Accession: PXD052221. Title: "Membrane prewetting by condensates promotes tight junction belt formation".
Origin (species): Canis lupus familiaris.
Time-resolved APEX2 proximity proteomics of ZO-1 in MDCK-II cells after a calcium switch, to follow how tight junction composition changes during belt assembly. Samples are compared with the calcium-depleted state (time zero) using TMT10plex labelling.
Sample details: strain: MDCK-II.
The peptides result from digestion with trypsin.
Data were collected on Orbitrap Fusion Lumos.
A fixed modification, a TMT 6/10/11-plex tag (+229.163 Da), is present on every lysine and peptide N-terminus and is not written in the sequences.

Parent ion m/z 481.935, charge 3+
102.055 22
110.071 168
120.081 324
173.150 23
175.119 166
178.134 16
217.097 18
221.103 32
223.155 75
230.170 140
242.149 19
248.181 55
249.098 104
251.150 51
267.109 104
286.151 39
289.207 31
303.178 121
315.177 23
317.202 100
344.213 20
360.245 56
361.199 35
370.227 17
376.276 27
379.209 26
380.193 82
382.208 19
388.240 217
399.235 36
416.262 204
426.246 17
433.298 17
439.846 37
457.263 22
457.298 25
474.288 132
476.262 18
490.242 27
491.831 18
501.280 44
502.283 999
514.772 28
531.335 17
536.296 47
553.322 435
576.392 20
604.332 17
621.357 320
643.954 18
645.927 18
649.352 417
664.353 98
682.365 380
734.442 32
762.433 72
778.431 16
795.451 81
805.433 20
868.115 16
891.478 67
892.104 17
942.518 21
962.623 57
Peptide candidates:
- SANFIEHIQR: 99%
Mods: only the fixed ones; Chemical formula: C61[13C]4H103N18[15N]O18; Theoretical neutral mass: 1442.7833 Da; Explained intensity: 88%; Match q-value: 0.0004; Source protein: E3 ubiquitin-protein ligase RNF114 (RNF114, A0A8C0PL13)
Fragment matches:
- imm. E, 102.055
- imm. H, 110.071
- imm. F, 120.081
- y1, 175.119
- int HI-CO, 223.155
- tag ion, 230.170
- int IQ, 242.149
- int EH-H2O, 249.098
- int HI, 251.150
- int EH, 267.109
- y2-NH3, 286.151
- a1, 289.207
- y2, 303.178
- b1, 317.202
- a2, 360.245
- b2-H2O, 370.227
- int HIQ, 379.209
- int IEH, 380.193
- b2, 388.240
- y3-NH3, 399.235
- y3, 416.262
- a3, 474.288
- prec-NH3^3, 476.262
- b3, 502.283
- b7^2, 514.772
- y4-NH3, 536.296
- y4, 553.322
- a4, 621.357
- b4, 649.352
- y5-H2O, 664.353
- y5, 682.365
- a5, 734.442
- b5, 762.433
- y6, 795.451
- b6, 891.478
- y7, 942.518